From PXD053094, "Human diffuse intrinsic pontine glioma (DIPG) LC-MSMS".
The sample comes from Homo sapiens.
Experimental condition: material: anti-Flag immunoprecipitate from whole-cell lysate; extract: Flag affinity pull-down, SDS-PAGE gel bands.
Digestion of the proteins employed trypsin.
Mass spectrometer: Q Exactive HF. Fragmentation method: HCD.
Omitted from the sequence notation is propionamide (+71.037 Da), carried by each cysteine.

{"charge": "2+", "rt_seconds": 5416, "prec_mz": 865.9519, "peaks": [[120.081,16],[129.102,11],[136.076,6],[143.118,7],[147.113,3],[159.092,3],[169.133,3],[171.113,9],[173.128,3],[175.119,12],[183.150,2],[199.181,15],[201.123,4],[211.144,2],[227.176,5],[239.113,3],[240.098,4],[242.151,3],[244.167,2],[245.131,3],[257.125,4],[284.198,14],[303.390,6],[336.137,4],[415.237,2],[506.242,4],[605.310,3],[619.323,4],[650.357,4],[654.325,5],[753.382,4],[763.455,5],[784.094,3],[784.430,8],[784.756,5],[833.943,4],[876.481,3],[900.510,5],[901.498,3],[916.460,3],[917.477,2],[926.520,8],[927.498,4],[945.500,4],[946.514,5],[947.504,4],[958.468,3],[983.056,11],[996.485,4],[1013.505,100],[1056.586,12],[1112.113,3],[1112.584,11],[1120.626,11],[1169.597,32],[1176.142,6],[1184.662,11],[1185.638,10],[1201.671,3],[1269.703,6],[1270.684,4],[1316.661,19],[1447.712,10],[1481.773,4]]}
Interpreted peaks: 175.119 y(1) +R; 654.325 y(5); 753.382 y(6) +V; 916.460 y(7) +Y; 1013.505 y(8) +P; 1112.584 y(9) +V; 1169.597 y(10) +G; 1316.661 y(11) +F; 1447.712 y(12) +M; 171.113 b(2) +AV; 284.198 b(3) +I; 415.237 b(4) +M; 619.323 b(6) +FG; 996.485 y(8)-NH3; 143.118 a(2); 245.131 int. IM; 336.137 int. MFG; 120.081 imm(F); 136.076 imm(Y)
Best hit: AVIMFGVPYVYTQSR [firm]
Elemental formula: C81H123N19O21S | Calculated mass: 1729.8862 Da | Precursor mass error: +1.8 ppm | Matched intensity: 53% | Cleavages seen: 10 of 14 | Source protein: General transcription and DNA repair factor IIH helicase subunit XPD (ERCC2, P18074) | Protein positions: 617-631 | Species: Homo sapiens